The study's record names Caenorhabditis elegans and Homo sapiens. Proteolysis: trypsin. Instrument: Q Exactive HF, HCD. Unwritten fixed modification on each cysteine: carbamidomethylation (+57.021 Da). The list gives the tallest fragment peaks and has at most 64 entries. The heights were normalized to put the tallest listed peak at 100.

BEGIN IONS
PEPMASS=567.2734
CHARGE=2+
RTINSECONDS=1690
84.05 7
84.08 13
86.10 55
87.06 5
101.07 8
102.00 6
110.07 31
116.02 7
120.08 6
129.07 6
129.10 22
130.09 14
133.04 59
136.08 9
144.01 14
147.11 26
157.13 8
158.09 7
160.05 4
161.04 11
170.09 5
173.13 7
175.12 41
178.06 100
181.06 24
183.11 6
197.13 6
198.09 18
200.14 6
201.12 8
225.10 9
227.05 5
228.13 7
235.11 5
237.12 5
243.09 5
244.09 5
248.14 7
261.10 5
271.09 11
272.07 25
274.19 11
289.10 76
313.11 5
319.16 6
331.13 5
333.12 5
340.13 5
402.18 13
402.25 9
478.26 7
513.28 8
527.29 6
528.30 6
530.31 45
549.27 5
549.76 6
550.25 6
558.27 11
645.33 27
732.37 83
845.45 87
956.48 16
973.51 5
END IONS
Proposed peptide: CQLSDQQVR (99%)
Molecular formula: C44H76N16O17S | Explained intensity: 62% | From protein: MICOS complex subunit MIC60-1 (immt-1, Q22505)
Assignments: 845.45 [y7], 732.37 [y6], 289.10 [b2], 133.04 [a1], 86.10 [imm. L/I], 530.31 [y4], 175.12 [y1], 645.33 [y5], 272.07 [b2-NH3], 956.48 [y8-NH3], 402.18 [b3], 271.09 [b2-H2O], 558.27 [precursor-H2O++], 274.19 [y2], 402.25 [y3], 101.07 [imm. Q], 201.12 [internal LS], 513.28 [y4-NH3], 173.13 [internal LS-CO], 84.05 [imm. Q-NH3], 158.09 [y1-NH3], 228.13 [internal QV], 478.26 [y8-H2O++], 200.14 [internal QV-CO], 183.11 [internal LS-H2O], 331.13 [internal SDQ], 261.10 [a2], 973.51 [y8], 244.09 [internal DQ], 313.11 [internal SDQ-H2O]